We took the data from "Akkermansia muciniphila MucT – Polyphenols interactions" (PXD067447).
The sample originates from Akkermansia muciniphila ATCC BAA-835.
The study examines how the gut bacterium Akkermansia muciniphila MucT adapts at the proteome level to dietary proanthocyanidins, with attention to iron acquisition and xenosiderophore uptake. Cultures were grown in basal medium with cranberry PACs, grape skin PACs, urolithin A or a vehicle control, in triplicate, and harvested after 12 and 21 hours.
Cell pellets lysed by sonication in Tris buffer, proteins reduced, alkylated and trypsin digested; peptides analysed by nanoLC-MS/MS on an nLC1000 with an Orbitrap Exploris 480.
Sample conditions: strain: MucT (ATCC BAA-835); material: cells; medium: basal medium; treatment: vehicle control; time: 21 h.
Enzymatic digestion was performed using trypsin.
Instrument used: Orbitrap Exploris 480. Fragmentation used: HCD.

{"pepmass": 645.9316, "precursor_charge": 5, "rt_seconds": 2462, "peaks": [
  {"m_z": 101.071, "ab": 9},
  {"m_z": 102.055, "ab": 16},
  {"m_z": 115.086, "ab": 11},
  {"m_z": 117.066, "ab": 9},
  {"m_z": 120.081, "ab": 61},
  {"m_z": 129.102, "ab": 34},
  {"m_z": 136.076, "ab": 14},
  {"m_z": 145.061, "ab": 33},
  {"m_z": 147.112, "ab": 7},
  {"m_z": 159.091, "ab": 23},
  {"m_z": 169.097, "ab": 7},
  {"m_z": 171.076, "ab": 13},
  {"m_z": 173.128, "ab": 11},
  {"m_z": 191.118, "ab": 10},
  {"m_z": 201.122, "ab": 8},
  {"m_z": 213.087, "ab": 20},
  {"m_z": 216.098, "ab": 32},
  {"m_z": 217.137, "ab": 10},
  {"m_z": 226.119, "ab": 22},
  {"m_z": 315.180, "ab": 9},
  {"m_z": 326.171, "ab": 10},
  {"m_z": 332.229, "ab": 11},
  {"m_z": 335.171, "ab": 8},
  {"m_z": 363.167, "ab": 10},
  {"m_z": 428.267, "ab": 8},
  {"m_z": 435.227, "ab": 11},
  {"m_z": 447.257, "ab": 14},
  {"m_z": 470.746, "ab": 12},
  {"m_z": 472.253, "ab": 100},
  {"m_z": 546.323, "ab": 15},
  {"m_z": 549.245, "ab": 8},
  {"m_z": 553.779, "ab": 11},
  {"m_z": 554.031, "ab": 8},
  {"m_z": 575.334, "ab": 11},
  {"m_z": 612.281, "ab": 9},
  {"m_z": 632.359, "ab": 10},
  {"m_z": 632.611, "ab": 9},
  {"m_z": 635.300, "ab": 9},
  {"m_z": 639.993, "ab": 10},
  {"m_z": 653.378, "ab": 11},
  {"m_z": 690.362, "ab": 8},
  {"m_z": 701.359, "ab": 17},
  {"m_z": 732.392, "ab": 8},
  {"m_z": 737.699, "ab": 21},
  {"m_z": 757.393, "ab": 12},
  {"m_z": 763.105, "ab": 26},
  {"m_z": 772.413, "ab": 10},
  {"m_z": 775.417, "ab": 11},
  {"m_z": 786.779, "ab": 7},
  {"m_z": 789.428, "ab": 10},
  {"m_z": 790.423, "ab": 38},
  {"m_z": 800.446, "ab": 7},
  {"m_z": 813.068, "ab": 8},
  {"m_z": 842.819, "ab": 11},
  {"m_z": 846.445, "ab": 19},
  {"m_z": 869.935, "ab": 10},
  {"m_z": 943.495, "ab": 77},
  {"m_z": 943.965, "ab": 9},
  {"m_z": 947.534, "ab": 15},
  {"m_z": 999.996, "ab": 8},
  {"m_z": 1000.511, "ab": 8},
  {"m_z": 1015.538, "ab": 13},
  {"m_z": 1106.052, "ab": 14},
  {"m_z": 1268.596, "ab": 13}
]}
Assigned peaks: 147.112 -> y1 +K, 332.229 -> y3 +KG, 447.257 -> y4 +D, 546.323 -> y5 +V, 789.428 -> y7 +GW, 846.445 -> y8 +G, 943.495 -> y9 +P, 472.253 -> y9^2+, 869.935 -> y16^2+, 999.996 -> y18^2+ +LF, 1106.052 -> y20^2+ +PD, 737.699 -> y20^3+, 145.061 -> b2 +SG, 216.098 -> b3 +A, 363.167 -> b4 +F, 549.245 -> b5 +W, 790.423 -> b7 +KL, 1015.538 -> b9 +PQ, 813.068 -> b22^3+, 129.102 -> y1-H2O, 772.413 -> b7-H2O, 117.066 -> a2, 335.171 -> a4, 213.087 -> int. PD, 226.119 -> int. PQ, 315.180 -> int. WK, 326.171 -> int. PDL, 428.267 -> int. WKL, 575.334 -> int. FWKL, 612.281 -> int. PGGWVD, 101.071 -> Q immonium, 102.055 -> E immonium, 120.081 -> F immonium, 136.076 -> Y immonium, 159.091 -> W immonium
Hits:
1. SGAFWKLPQPDLFGKYFNGEPGGWVDKGK (0.99)
Modified residues: none; Precursor mass error: +4.1 ppm; Share of listed intensity explained: 70%; Bond coverage: 15 of 28; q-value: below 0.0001; Taxon: Akkermansia muciniphila; Order not fixed by the main ion series: S1-G2, K6-L7, P8-Q9, P10-D11, L12-F13, G14-E20, G23-W24, K27-G28